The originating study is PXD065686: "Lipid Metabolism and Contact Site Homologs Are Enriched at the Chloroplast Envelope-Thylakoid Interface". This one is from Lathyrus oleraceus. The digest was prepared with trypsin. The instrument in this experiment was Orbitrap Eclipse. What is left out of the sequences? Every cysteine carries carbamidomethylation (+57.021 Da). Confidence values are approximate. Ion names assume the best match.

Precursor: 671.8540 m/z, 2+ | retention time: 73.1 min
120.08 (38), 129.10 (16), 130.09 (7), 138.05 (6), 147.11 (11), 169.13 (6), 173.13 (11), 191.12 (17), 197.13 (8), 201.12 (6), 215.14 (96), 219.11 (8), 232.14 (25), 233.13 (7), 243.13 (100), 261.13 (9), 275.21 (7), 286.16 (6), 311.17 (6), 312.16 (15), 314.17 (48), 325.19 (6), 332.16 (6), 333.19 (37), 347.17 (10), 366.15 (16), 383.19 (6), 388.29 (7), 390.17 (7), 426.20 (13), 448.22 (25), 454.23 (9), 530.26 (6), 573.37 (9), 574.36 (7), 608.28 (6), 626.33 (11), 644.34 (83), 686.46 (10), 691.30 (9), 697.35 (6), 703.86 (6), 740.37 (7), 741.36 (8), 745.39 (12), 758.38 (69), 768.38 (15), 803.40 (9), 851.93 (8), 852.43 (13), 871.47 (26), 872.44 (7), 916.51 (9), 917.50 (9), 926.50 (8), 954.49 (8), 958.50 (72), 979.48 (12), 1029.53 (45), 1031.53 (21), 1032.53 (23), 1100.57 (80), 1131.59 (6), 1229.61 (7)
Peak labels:
147.11 y1+
333.19 y2+
448.22 y3+
644.34 y5+
758.38 y6+
871.47 y7+
958.50 y8+
1029.53 y9+
1100.57 y10+
1229.61 y11+
243.13 b2+
314.17 b3+
129.10 y1-H2O+
130.09 y1-NH3+
530.26 y4-NH3+
626.33 y5-H2O+
740.37 y6-H2O+
741.36 y6-NH3+
454.23 b5-H2O+
215.14 a2+
169.13 internal PV-CO
173.13 internal SI-CO
197.13 internal PV
201.12 internal SI
311.17 internal NPV
312.16 internal PVD
325.19 internal INP
426.20 internal NPVD
Ranked matches:
- LEAASINPVDWK [confident]
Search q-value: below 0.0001
Observed mass: 1341.693 Da
Likely interfering peptide: FAM[+15.9949]LETSSVDDDLANLKK (3+), giving b2+ 219.11, y2+ 275.21, b3+ 366.15, y3+ 388.29, y5+ 573.37, b5+ 608.28, y6+ 686.46, y8+ 916.51, y9+ 1031.53